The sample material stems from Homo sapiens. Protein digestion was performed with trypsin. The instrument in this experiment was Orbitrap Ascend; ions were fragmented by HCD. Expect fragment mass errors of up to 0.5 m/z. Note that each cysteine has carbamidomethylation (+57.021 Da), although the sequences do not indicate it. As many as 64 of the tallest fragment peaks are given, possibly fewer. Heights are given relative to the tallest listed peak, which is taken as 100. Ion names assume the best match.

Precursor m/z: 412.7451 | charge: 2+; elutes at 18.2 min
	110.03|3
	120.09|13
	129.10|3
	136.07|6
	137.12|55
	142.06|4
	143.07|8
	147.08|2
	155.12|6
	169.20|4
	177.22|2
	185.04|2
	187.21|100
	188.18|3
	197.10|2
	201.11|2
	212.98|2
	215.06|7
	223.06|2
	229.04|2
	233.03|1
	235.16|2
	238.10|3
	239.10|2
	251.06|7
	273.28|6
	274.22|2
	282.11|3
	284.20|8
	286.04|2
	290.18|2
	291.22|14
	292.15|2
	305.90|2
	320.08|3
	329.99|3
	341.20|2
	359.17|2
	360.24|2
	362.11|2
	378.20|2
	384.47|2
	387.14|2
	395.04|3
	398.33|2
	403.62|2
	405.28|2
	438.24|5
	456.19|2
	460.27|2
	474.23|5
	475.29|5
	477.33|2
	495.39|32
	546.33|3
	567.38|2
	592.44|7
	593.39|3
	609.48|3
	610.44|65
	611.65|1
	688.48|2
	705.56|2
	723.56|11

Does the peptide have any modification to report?
Yes. To report: a heavy SILAC label on K6 and a heavy SILAC label on K7.

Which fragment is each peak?
187.21,a2
610.44,y5
137.12,y1-H2O
495.39,y4
291.22,y2
120.09,imm. F
723.56,y6
592.44,y5-H2O
215.06,b2
273.28,y2-H2O
155.12,y1
438.24,y3
197.10,b2-H2O

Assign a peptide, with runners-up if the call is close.
TLDGFK(+8)K(+8)
Posterior probability: 0.99
Alternative assignments: none found